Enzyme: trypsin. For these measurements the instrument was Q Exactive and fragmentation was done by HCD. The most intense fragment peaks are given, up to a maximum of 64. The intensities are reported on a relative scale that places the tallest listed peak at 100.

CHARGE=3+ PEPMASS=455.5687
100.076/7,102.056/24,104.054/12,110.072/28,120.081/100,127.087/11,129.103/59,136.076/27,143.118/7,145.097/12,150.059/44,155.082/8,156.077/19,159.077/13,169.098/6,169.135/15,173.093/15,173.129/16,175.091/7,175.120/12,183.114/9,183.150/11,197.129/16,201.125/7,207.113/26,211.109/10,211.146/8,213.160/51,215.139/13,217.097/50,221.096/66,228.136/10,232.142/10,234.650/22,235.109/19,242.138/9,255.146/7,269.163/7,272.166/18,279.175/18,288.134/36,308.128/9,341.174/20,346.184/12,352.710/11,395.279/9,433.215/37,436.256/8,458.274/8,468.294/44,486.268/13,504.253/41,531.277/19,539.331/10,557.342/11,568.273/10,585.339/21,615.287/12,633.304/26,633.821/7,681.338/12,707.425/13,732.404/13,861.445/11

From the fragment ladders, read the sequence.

In neutral form, the 3+ precursor at m/z 455.5687 has a mass of 1363.684 Da.

y ladder, read from the C-terminal end, beginning with water plus a proton (19.018):
y1 175.120: +156.102 = R
y2 232.142: +57.022 = G
y3 346.184: +114.042 = N
y4 433.215: +87.031 = S
y5 504.253: +71.038 = A
y6 633.304: +129.051 = E
The gap from the last y ion to the whole peptide (MH+) is 731.39, which corresponds to residues not identified by this step

From a start of one proton (1.007), the b ions read from the N-terminal end:
b2 201.125: +200.118 = a gap consistent with L/I + S, or T + V
b4 486.268: +285.143 = a gap consistent with E + R, or V + W
b5 585.339: +99.071 = V
b6 732.404: +147.065 = F
b7 861.445: +129.041 = E

The steps fix {200.118}{285.143}VFEASNGR, where a mass stands for residues that they leave open.

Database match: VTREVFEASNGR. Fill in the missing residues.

The gap of 200.118 is VT, calculated 200.116.
The gap of 285.143 is RE, calculated 285.144.
The whole peptide comes to 1363.684 Da, against 1363.684 measured.

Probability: 0.99
Labelled peaks: y1+ 175.120; y2+ 232.142; y3+ 346.184; y4+ 433.215; y5+ 504.253; y6+ 633.304; b2+ 201.125; b4+ 486.268; b5+ 585.339; b6+ 732.404; b7+ 861.445; y6-H2O+ 615.287; b2-H2O+ 183.114; a2+ 173.129; a4+ 458.274; a5+ 557.342; Imm-E 102.056; Imm-F 120.081